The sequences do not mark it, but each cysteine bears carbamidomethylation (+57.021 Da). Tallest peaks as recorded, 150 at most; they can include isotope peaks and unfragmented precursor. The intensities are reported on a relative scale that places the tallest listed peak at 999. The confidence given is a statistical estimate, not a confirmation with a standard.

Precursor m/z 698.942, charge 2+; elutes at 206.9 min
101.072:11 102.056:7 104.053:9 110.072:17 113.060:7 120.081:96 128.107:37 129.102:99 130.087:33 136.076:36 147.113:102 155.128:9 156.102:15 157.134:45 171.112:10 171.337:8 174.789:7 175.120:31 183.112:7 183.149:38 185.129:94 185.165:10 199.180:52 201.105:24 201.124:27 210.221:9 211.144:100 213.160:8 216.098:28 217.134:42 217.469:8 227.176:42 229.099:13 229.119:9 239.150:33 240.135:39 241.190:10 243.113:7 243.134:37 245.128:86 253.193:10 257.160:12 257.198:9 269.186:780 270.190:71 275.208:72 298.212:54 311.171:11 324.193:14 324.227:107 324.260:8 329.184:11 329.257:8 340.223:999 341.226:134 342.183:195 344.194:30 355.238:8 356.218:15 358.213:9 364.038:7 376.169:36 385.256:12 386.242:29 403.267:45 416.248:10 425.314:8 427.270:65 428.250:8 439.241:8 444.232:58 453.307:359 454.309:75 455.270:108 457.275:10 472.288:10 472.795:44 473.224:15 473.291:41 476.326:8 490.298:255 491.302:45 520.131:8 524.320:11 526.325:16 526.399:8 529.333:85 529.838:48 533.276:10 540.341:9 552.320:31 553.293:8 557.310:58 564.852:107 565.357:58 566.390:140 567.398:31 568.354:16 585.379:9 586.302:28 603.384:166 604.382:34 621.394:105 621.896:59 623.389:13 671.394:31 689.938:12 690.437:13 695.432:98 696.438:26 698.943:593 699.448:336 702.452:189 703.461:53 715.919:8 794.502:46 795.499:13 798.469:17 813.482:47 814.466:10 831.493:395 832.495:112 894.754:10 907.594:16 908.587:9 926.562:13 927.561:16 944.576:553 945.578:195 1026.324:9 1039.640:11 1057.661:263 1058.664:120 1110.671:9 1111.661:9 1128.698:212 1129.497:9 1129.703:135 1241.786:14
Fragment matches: 147.113 y1, 275.208 y2, 403.267 y3, 490.298 y4, 603.384 y5, 702.452 y6, 831.493 y7, 416.248 y7++, 944.576 y8, 472.795 y8++, 1057.661 y9, 529.333 y9++, 1128.698 y10, 564.852 y10++, 1241.786 y11, 621.394 y11++, 156.102 b1, 269.186 b2, 340.223 b3, 453.307 b4, 566.390 b5, 695.432 b6, 794.502 b7, 907.594 b8, 129.102 y1-H2O, 130.087 y1-NH3, 257.198 y2-H2O, 385.256 y3-H2O, 386.242 y3-NH3, 472.288 y4-H2O, 813.482 y7-H2O, 814.466 y7-NH3, 926.562 y8-H2O, 128.107 a1, 241.190 a2, 425.314 a4, 689.938 prec-H2O++, 698.943 prec++, 157.134 internal IA-CO, 183.112 internal LS-H2O, 185.129 internal IA, 185.165 internal VL-CO, 199.180 internal LL-CO, 201.124 internal LS, 213.160 internal VL, 216.098 internal SQ, 227.176 internal LL, 229.119 internal EV, 243.134 internal LE, 257.160 internal QK, 298.212 internal IAL, 311.171 internal LSQ-H2O, 329.184 internal LSQ, 344.194 internal SQK, 356.218 internal LLE, 428.250 internal VLSQ, 457.275 internal LSQK, 101.072 immonium Q, 102.056 immonium E, 270.190 b2 isotope, 341.226 b3 isotope, 454.309 b4 isotope, 491.302 y4 isotope, 529.838 y9++ isotope, 565.357 y10++ isotope, 567.398 b5 isotope, 604.382 y5 isotope, 621.896 y11++ isotope, 690.437 prec-H2O++ isotope, 696.438 b6 isotope, 699.448 prec++ isotope, 703.461 y6 isotope, 795.499 b7 isotope, 832.495 y7 isotope, 945.578 y8 isotope, 1058.664 y9 isotope, 1129.703 y10 isotope
Top hit: [Acetyl]-LIALLEVLSQKK, very high
Modified residues: acetylation on the N-terminus
Elemental formula: C65H117N15O18
Calculated mass: 1395.8701 Da
From protein: Filamin-A (FLNA, P21333)
Location: 77-88
Neutral mass: 1395.869 Da
Order not shown by the fragments: none

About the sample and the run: Source species: Homo sapiens. Conditions of this sample: material: prostate tissue, formalin-fixed paraffin-embedded; method: Super-SILAC spike-in standard, SAX fractionation, Q Exactive; extract: whole cell protein extract, FASP digest. The digestion used trypsin. For these spectra the fragmentation method was HCD.